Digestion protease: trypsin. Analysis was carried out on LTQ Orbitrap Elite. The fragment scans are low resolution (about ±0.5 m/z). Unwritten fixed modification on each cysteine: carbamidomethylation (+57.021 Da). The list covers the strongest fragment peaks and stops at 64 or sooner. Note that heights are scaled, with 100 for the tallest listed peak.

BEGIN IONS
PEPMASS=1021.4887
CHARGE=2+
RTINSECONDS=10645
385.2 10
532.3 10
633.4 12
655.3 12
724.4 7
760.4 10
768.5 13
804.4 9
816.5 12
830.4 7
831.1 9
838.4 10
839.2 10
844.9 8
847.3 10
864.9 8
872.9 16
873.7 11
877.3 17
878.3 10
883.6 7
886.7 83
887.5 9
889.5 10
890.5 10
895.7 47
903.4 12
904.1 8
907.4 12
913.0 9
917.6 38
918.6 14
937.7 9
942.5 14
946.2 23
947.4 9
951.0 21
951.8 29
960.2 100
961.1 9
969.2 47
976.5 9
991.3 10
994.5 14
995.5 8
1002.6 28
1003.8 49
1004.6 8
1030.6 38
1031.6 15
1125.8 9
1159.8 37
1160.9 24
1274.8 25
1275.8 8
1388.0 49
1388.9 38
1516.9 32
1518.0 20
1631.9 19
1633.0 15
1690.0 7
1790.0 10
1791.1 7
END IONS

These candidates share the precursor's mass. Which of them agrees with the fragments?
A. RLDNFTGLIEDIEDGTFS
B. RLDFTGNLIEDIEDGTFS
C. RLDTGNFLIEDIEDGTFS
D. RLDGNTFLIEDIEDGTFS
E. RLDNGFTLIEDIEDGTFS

B, RLDFTGNLIEDIEDGTFS. Matched b and y ions by option: 18 for A, 20 for B, 18 for C, 18 for D and 18 for E.

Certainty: 99%
Fragment annotation:
* 532.3 = b4
* 633.4 = b5
* 655.3 = y6
* 768.5 = y7
* 804.4 = b7
* 816.5 = b14^2+
* 844.9 = b15^2+
* 883.6 = y8
* 889.5 = a8
* 895.7 = b16^2+
* 917.6 = b8
* 918.6 = b8 isotope
* 969.2 = b17^2+
* 1030.6 = b9
* 1031.6 = b9 isotope
* 1125.8 = y10
* 1159.8 = b10
* 1160.9 = b10 isotope
* 1274.8 = b11
* 1275.8 = b11 isotope
* 1388.0 = b12
* 1388.9 = b12 isotope
* 1516.9 = b13
* 1518.0 = b13 isotope
* 1631.9 = b14
* 1633.0 = b14 isotope
* 1790.0 = b16
* 1791.1 = b16 isotope